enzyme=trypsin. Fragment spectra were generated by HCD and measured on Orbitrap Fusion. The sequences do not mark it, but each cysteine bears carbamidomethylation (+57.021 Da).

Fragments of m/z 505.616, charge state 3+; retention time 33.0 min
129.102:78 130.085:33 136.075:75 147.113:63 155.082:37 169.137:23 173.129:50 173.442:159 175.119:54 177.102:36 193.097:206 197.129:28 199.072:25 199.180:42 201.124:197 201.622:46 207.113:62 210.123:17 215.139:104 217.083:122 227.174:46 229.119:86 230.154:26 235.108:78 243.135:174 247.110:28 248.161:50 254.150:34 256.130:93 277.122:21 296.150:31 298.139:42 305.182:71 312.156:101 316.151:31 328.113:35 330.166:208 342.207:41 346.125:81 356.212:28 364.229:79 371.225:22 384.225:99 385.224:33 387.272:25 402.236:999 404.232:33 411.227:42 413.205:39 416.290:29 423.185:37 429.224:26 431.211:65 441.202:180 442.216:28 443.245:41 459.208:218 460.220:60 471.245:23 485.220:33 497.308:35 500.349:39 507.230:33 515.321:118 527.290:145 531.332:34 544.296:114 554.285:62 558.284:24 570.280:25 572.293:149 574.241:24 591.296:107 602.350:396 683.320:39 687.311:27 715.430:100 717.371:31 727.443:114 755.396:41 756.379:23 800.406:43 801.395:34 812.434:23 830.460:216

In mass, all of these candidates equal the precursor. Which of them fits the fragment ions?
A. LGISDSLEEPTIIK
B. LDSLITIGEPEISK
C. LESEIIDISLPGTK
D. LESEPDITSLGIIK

C; LESEIIDISLPGTK. Matched b and y ions per candidate: 2 for A, 3 for B, 14 for C and 4 for D.

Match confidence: 99%
Annotation: 147.113 is y1, 248.161 is y2, 305.182 is y3, 402.236 is y4, 201.622 is y4^2+, 515.321 is y5, 602.350 is y6, 715.430 is y7, 830.460 is y8, 243.135 is b2, 330.166 is b3, 459.208 is b4, 572.293 is b5, 800.406 is b7, 129.102 is y1-18, 130.085 is y1-17, 230.154 is y2-18, 384.225 is y4-18, 497.308 is y5-18, 312.156 is b3-18, 441.202 is b4-18, 554.285 is b5-18, 215.139 is a2, 431.211 is a4, 544.296 is a5, 155.082 is int(PG), 173.129 is int(IS-28), 199.072 is int(ES-18), 199.180 is int(II-28), 201.124 is int(IS), 217.083 is int(ES), 227.174 is int(II), 229.119 is int(ID), 256.130 is int(PGT), 298.139 is int(DIS-18), 316.151 is int(DIS), 328.113 is int(ESE-18), 346.125 is int(ESE), 471.245 is int(EIID)